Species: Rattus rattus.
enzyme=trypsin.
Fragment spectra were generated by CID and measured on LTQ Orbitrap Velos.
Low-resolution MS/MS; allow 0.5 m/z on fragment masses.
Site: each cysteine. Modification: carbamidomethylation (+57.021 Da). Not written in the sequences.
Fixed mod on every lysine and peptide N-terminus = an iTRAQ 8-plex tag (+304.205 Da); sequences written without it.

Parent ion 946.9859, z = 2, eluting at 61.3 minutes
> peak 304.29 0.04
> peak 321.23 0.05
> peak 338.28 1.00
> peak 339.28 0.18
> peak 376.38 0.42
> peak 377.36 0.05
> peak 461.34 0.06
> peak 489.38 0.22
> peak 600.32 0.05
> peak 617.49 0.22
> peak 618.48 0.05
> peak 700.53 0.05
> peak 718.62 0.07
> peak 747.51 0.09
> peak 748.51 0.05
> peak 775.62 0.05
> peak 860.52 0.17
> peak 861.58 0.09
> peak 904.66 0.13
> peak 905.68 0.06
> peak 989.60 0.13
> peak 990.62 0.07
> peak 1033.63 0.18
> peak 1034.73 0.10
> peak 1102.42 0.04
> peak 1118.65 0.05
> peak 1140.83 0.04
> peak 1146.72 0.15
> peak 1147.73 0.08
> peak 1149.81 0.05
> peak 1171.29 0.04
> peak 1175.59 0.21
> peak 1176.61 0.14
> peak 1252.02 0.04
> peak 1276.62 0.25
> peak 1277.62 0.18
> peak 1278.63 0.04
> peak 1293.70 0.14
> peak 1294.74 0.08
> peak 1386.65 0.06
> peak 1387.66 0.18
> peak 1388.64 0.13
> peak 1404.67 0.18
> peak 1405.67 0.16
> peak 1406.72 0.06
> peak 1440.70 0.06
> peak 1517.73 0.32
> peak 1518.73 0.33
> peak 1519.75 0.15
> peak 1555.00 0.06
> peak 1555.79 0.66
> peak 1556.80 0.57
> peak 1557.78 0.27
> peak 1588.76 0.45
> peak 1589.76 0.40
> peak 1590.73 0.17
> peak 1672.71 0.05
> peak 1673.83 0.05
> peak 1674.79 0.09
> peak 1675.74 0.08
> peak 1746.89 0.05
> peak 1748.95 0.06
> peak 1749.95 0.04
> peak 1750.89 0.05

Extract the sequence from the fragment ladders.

Precursor record: m/z 946.9859 | charge 2+ | neutral mass 1891.957 Da.

Reading from the C-terminal end, the y series starts at water plus a proton (19.018):
y2 338.28: +319.26 = a gap, perhaps R + Y
y4 600.32: +262.04 = a gap, perhaps D + F, or D + M(+15.99), or M + M, or V + Y
y6 860.52: +260.20 = a gap, perhaps E + M, or F + L/I, or L/I + M(+15.99), or P + Y
y7 989.60: +129.08 = E
y? 1175.59: +185.99 = a gap, perhaps W, or A + D, or E + G, or S + V
y? 1276.62: +101.03 = T
y? 1404.67: +128.05 = Q
y? 1517.73: +113.06 = L/I
Mass difference, last y ion to MH+: 375.23 = A with the terminal +304.21

The b series goes from the N-terminus, and its starting value is a proton (1.007):
b1 376.38: +375.37 = A with the terminal +304.21
b2 489.38: +113.00 = L/I
b3 617.49: +128.11 = Q
b4 718.62: +101.13 = T
b5 775.62: +57.00 = G
b6 904.66: +129.04 = E
b7 1033.63: +128.97 = E
b8 1146.72: +113.09 = L/I
b9 1293.70: +146.98 = F
b10 1440.70: +147.00 = F
b11 1555.79: +115.09 = D
MH+ minus water minus the last b ion: 319.16 = a gap, perhaps R + Y

Sequence with mass gaps: ALQTGEELFFD[319.26 Da]. Any L could be I.

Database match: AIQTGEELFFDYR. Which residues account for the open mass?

319.26: YR, 319.164 by calculation
Its calculated mass is 1891.962 Da, and the precursor gives 1891.957.

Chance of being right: 0.99
Fragment ions: 321.23 y_2-NH3 | 338.28 y_2 | 376.38 b_1 | 377.36 b_1 M+1 | 461.34 a_2 | 489.38 b_2 | 600.32 y_4 | 617.49 b_3 | 618.48 b_3 M+1 | 700.53 b_4-H2O | 718.62 b_4 | 747.51 a_5 or y_5 | 775.62 b_5 | 860.52 y_6 | 861.58 y_6 M+1 | 904.66 b_6 | 905.68 b_6 M+1 | 989.60 y_7 | 990.62 y_7 M+1 | 1033.63 b_7 | 1034.73 b_7 M+1 | 1146.72 b_8 | 1147.73 b_8 M+1 | 1175.59 y_9 | 1176.61 y_9 M+1 | 1276.62 y_10 | 1277.62 y_10 M+1 | 1293.70 b_9 | 1294.74 b_9 M+1 | 1386.65 y_11-H2O | 1387.66 y_11-NH3 | 1388.64 y_11-NH3 M+1 | 1404.67 y_11 | 1405.67 y_11 M+1 | 1440.70 b_10 | 1517.73 y_12 | 1518.73 y_12 M+1 | 1555.79 b_11 | 1556.80 b_11 M+1